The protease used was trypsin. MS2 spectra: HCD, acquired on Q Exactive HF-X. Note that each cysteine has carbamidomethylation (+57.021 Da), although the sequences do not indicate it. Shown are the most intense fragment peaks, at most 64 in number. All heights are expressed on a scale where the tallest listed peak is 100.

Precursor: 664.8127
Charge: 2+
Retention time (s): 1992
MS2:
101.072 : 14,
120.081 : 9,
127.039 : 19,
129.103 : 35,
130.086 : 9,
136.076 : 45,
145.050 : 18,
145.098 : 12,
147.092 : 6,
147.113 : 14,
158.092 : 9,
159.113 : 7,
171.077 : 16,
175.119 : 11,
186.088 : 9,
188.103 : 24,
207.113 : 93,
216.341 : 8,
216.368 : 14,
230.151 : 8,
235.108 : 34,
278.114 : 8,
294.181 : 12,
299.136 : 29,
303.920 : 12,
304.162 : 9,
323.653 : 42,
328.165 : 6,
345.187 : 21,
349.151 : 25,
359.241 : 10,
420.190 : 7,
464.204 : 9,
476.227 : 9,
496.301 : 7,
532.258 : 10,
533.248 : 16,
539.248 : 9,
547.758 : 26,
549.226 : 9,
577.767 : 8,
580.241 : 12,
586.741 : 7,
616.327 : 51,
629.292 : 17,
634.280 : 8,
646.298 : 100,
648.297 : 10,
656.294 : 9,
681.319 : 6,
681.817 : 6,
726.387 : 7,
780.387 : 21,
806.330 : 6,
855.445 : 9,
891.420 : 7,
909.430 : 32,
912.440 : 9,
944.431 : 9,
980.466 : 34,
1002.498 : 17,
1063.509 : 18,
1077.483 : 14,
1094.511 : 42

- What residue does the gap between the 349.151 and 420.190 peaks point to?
  The step is 71.039; alanine (A) has residue mass 71.037 and matches it.

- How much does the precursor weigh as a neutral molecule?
  Using (m/z − 1.00728) × 2, the mass is 1327.611 Da.

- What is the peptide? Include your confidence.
  AYNAEDNEKFK
Estimated confidence: high

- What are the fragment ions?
  120.081 (imm F) | 129.103 (y1-H2O) | 130.086 (y1-NH3) | 136.076 (imm Y) | 147.113 (y1) | 158.092 (int NA-CO) | 186.088 (int NA) | 207.113 (a2) | 235.108 (b2) | 278.114 (int YN) | 294.181 (y2) | 349.151 (b3) | 420.190 (b4) | 539.248 (y9-NH3²⁺) | 547.758 (y9²⁺) | 549.226 (b5) | 629.292 (y10²⁺) | 656.294 (prec-NH3²⁺) | 780.387 (y6) | 891.420 (y7-H2O) | 909.430 (y7) | 980.466 (y8) | 1077.483 (y9-NH3) | 1094.511 (y9)

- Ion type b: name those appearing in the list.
  b2, b3, b4 and b5.

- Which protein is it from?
  CXXC motif containing zinc binding protein (Czib, Q8BHG2), residues 85 to 95.